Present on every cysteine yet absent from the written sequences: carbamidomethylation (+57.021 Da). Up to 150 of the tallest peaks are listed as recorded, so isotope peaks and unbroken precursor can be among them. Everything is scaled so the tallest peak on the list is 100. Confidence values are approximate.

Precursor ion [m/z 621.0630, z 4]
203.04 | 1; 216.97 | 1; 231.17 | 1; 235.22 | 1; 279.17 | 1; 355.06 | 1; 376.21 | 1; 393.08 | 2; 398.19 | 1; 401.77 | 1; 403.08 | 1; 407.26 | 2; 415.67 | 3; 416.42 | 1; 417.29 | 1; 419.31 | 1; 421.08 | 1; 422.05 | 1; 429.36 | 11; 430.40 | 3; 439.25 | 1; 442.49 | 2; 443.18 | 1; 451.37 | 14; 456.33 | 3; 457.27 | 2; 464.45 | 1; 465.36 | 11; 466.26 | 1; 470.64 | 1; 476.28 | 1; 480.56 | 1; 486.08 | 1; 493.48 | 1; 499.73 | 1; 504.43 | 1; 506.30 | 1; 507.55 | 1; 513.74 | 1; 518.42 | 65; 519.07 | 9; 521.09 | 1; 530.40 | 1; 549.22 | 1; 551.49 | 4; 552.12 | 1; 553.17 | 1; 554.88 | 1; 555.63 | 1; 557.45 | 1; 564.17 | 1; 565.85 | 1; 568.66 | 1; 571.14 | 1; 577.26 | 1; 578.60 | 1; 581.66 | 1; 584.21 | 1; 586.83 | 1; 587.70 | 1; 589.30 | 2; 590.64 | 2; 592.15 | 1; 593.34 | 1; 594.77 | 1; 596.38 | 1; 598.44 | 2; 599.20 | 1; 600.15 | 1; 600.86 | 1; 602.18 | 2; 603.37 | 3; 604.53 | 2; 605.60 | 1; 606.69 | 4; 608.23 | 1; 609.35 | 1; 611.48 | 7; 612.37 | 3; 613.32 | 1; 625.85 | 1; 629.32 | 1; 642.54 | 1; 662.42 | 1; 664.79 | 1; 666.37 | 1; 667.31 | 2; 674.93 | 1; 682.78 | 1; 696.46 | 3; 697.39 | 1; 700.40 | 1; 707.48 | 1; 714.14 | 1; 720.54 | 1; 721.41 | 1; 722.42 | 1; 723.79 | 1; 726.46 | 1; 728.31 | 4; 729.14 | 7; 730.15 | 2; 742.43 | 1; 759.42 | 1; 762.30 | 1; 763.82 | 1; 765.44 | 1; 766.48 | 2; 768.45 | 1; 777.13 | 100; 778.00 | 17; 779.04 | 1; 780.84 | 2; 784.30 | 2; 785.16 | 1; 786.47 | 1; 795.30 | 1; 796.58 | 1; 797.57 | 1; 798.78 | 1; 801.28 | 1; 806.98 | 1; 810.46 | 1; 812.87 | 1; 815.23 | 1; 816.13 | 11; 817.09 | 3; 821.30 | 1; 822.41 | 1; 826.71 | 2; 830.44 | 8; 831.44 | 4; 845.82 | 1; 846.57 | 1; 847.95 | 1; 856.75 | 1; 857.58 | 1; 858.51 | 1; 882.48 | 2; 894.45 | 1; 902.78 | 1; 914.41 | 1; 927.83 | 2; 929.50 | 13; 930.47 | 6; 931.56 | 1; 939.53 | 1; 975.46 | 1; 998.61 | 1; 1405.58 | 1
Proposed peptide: ANAHSDAYVPPSIWDWRPSAIK - 0.90
Monoisotopic mass: 2480.2237 Da
Precursor mass error: -0.3 ppm
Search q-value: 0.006
Protein's organism: Trypanosoma brucei
Neutral mass: 2480.223 Da
Labelled peaks: 415.67 b8++ | 429.36 y7++ | 465.36 b9++ | 518.42 y13+++ | 551.49 y14+++ | 728.31 y12++ | 777.13 y13++ | 826.71 y14++ | 830.44 b8 | 831.44 b8 M+1 | 929.50 b9 | 930.47 b9 M+1

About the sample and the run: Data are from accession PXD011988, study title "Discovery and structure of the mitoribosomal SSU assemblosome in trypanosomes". The sample is from Trypanosoma brucei brucei TREU927. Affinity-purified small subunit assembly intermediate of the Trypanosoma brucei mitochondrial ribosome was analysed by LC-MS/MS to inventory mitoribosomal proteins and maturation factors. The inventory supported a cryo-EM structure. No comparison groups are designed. Recorded for this sample: strain: TREU927; material: affinity-purified mitoribosomal small subunit assembly intermediate. Proteins were digested with trypsin. Analysis was carried out on LTQ Orbitrap Elite. Fragment masses are of low resolution, good to about 0.5 m/z.